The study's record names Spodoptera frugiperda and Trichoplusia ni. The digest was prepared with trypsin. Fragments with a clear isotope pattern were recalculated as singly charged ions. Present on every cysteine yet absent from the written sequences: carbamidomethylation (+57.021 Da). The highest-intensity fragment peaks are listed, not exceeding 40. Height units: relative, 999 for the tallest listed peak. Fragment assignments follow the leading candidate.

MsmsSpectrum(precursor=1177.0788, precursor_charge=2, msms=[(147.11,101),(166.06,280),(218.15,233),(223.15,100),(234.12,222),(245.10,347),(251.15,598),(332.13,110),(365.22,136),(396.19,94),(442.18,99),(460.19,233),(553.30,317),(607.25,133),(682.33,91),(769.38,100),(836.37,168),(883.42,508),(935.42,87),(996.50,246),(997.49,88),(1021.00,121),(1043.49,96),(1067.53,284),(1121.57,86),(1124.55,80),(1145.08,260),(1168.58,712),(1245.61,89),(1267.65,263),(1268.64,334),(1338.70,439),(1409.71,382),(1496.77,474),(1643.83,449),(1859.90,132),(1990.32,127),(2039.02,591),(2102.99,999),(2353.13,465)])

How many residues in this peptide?
22 amino acid residues.

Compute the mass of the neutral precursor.
Neutral mass: 2352.143 Da; formula: (m/z − 1.00728) × 2.

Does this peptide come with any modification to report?
Yes. Modification entry: oxidation on M4.

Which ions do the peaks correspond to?
147.11 [y1], 218.15 [y2], 365.22 [y3], 553.30 [y5], 682.33 [y6], 769.38 [y7], 883.42 [y8], 996.50 [y9], 1067.53 [y10], 1168.58 [y11], 1267.65 [y12], 1338.70 [y13], 1409.71 [y14], 1496.77 [y15], 1643.83 [y16], 2102.99 [y20], 251.15 [b2], 2039.02 [y20-CH4SO], 1043.49 [y20-NH3++], 1121.57 [b11-CH4SO], 223.15 [a2], 1145.08 [precursor-CH4SO++], 2353.13 [precursor], 245.10 [int. PM(+15.99)], 332.13 [int. PM(+15.99)S], 460.19 [int. PM(+15.99)SQ], 607.25 [int. PM(+15.99)SQF]

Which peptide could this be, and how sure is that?
1) LHPM(+15.99)SQFSAAVTALNSESTFAK - confident

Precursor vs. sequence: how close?
The expected m/z is 1177.0783, making the error +0.4 ppm.

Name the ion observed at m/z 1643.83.
Peak m/z 1643.83 -> y16: the last 16 residues (FSAAVTALNSESTFAK), charge 1+.

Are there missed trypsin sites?
Zero missed sites.

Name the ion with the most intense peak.
At m/z 2102.99: y20, corresponding to the last 20 residues (PMSQFSAAVTALNSESTFAK), charge 1+.